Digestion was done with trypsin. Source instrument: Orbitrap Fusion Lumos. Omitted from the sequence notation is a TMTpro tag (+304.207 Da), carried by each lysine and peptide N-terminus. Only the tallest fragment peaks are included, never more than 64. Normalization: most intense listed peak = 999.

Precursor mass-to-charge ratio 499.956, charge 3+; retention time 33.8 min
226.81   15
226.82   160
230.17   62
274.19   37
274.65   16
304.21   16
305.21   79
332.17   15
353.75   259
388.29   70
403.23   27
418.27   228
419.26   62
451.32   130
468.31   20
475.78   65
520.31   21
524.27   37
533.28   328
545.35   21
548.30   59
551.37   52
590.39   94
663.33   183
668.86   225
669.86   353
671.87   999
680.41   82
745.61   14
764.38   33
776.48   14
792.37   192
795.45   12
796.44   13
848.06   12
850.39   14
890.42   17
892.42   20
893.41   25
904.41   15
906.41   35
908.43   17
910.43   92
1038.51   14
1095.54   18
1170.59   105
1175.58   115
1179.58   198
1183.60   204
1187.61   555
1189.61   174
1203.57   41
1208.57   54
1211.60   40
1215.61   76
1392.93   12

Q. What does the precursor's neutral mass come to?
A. 1496.846 Da [(m/z − 1.00728) × 3].

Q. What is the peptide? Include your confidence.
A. NEDEVRK (confidence 0.99)

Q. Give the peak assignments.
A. y1 (451.32), y2++ (304.21), y3++ (353.75), y4++ (418.27), y5++ (475.78), b1 (419.26), b2 (548.30), b4 (792.37), b6++ (524.27), y2-NH3 (590.39), a2 (520.31), a4 (764.38), cleaved tag (305.21)